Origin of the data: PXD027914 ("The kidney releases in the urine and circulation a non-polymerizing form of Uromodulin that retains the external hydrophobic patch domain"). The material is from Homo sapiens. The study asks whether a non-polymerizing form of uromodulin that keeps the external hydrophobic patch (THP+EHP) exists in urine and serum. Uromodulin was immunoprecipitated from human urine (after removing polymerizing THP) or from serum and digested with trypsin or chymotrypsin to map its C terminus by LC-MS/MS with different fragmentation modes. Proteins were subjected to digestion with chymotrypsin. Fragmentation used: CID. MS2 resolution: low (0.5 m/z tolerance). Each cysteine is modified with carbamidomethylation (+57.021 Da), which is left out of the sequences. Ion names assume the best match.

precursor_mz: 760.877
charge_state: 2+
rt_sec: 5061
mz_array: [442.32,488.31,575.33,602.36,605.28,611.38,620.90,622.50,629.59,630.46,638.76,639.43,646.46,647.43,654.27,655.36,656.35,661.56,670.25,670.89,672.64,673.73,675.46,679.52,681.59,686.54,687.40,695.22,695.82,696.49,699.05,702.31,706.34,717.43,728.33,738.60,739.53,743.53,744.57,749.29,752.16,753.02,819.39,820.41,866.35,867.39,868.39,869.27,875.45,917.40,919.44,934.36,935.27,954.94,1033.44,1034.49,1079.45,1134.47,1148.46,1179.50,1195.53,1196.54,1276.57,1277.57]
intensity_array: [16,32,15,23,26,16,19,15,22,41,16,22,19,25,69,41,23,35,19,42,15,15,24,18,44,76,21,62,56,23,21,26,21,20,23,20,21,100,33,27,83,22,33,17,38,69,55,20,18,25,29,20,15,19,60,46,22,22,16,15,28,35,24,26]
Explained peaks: 442.32 is b4, 488.31 is y5, 602.36 is b5, 654.27 is y12^2, 702.31 is y7, 752.16 is precursor-H2O^2, 819.39 is b7, 820.41 is b7 13C, 917.40 is b8-NH3, 919.44 is y9, 934.36 is b8, 935.27 is b8 13C, 1033.44 is b9, 1034.49 is b9 13C, 1079.45 is y10, 1148.46 is b10, 1276.57 is b12
Suggested sequence: TIKVCGCDVN(+0.98)GALL (confidence 98%)
Modifications: deamidation on N10; Molecular formula: C63H109N17O22S2; Theoretical neutral mass: 1519.7375 Da; Matched intensity: 28%; Cleavages seen: 8 of 13; Source protein: Cadherin-11 (CDH11, P55287); Location: 589-602; Taxon: Homo sapiens; Precursor neutral mass: 1519.739 Da